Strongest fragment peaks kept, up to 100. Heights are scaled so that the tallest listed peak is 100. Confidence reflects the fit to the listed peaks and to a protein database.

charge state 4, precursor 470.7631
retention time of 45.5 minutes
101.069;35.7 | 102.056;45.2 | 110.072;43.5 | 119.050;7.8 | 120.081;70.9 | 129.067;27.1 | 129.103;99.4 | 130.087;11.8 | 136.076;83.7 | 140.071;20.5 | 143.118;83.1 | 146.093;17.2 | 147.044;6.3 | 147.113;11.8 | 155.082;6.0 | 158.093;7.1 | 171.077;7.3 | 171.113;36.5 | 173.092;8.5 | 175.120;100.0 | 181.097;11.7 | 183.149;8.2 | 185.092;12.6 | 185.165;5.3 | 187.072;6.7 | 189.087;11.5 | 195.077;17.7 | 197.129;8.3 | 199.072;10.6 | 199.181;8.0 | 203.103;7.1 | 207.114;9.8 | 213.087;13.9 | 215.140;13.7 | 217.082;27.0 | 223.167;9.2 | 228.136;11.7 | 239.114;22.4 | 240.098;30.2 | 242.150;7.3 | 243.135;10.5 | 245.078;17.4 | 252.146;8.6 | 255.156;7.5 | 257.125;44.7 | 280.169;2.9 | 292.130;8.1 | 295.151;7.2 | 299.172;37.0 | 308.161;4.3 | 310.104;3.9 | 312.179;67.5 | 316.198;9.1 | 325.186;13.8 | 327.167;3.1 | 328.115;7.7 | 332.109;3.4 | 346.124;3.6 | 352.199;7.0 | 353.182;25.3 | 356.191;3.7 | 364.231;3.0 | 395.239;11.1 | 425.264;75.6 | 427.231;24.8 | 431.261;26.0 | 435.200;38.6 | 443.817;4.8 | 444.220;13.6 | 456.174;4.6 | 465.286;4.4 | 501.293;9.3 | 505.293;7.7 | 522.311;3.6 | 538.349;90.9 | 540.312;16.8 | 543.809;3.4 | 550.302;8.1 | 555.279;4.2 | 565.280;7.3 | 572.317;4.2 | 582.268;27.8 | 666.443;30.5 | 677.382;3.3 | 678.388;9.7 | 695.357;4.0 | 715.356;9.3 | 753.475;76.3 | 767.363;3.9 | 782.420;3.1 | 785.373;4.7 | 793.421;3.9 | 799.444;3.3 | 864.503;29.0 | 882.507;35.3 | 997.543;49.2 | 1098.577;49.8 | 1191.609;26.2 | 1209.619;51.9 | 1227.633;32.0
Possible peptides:
  AVQQLLETDESKLIHR	almost certain
Mods: none; Theoretical neutral mass: 1879.0163 Da; Cleavages seen: 12 of 15; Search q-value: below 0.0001; Protein: NAD-dependent epimerase/dehydratase domain-containing protein (HMPREF9195_00877, A0AA87NRU9); Stretches of unproven order: A1-V2, E7-T8, D9-E10
Assigned peaks:
imm(E) 102.056
imm(H) 110.072
a2 143.118
y1-17 158.093
b2 171.113
y1 175.120
int(TD-28) 189.087
int(TD-18) 199.072
int(LE-28) 215.140
int(TD) 217.082
int(VQ) 228.136
int(QL) 242.150
int(LE) 243.135
int(DE) 245.078
int(QQ) 257.125
y2-17 295.151
b3 299.172
y2 312.179
int(ETD-18) 328.115
int(DES) 332.109
int(ETD) 346.124
int(VQQ) 356.191
y3 425.264
b4 427.231
y4 538.349
b5 540.312
y5 666.443
y6 753.475
y7-18 864.503
y8 997.543
y10-18 1209.619
y10 1227.633

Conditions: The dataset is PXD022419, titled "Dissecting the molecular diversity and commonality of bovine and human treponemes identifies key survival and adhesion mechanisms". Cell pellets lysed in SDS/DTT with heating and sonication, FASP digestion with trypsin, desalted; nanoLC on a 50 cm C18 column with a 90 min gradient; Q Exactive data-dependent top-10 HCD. The sample was digested using trypsin. Which instrument? Q Exactive.